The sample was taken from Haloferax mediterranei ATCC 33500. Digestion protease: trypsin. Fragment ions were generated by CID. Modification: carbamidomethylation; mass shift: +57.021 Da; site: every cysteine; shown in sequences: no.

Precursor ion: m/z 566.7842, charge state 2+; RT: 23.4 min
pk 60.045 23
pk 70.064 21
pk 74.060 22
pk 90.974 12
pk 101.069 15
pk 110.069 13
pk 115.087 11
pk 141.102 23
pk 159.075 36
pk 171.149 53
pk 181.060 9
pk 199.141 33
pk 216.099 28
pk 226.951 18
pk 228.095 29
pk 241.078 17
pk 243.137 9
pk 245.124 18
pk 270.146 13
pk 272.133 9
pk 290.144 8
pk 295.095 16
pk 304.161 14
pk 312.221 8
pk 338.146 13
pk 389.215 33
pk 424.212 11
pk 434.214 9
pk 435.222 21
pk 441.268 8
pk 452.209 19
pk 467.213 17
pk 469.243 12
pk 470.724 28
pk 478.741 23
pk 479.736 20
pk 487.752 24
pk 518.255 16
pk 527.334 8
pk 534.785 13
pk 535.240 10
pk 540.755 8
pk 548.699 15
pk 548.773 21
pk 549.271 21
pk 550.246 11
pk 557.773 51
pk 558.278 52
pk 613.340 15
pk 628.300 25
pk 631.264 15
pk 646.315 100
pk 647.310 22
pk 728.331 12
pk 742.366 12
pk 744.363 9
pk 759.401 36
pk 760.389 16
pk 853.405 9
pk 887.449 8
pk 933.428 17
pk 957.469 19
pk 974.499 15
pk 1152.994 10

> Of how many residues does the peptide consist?
Residue count: 10.

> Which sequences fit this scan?
GTSQLQEVDR
Confidence in the match: 0.99
Close rivals: none in contention

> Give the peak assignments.
290.144 y2 +DR
389.215 y3 +V
518.255 y4 +E
646.315 y5 +Q
759.401 y6 +L
887.449 y7 +Q
974.499 y8 +S
487.752 y8^2
159.075 b2 +GT
744.363 b7
272.133 y2-H2O
628.300 y5-H2O
742.366 y6-NH3
435.222 y7-H2O^2
957.469 y8-NH3
478.741 y8-H2O^2
228.095 b3-H2O
469.243 b5-H2O
557.773 precursor-H2O^2
558.278 precursor-NH3^2
216.099 SQ internal
60.045 imm(S)
74.060 imm(T)